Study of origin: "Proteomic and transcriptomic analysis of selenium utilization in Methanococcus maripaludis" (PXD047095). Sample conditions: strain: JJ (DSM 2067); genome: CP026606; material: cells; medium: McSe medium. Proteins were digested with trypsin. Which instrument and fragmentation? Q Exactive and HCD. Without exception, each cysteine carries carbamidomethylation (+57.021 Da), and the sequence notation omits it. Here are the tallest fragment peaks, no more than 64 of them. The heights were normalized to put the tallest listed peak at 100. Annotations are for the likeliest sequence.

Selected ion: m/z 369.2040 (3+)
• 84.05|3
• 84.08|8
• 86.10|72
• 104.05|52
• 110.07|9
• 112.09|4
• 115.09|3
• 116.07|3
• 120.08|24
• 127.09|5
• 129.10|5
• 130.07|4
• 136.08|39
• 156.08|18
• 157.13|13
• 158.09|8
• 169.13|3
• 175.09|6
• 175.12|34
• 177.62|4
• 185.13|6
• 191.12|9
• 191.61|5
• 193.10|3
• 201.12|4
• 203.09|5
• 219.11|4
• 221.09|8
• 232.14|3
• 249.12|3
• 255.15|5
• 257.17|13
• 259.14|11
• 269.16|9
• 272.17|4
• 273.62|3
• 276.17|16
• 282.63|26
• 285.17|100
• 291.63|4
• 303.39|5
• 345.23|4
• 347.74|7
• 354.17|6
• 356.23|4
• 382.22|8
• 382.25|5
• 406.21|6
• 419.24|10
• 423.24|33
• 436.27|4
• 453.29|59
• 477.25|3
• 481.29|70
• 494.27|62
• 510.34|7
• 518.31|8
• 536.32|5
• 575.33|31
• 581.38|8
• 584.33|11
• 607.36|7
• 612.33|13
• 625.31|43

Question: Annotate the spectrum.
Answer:
175.12,y1
276.17,y2
423.24,y3
494.27,y4
625.31,y5
285.17,b3
382.22,b4
191.61,b4++
481.29,b5
612.33,b6
158.09,y1-NH3
259.14,y2-NH3
406.21,y3-NH3
477.25,y4-NH3
232.14,b5-H2O++
257.17,a3
453.29,a5
584.33,a6
175.09,int(MA-CO)
191.12,int(AF-CO)
203.09,int(MA)
219.11,int(AF)
249.12,int(FT)
104.05,immonium M
112.09,immonium R-NH3
120.08,immonium F

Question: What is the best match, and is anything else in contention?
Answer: RGAPVMAFTR (99%)

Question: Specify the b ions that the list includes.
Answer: b3, b4, b5 and b6.

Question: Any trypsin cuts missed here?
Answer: Uncut after R1; total 1.

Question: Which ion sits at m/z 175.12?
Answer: Peak m/z 175.12 -> y1: the last residue (R), charge 1+.

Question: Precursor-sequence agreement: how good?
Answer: m/z (calc) = 369.2027; error = +3.6 ppm.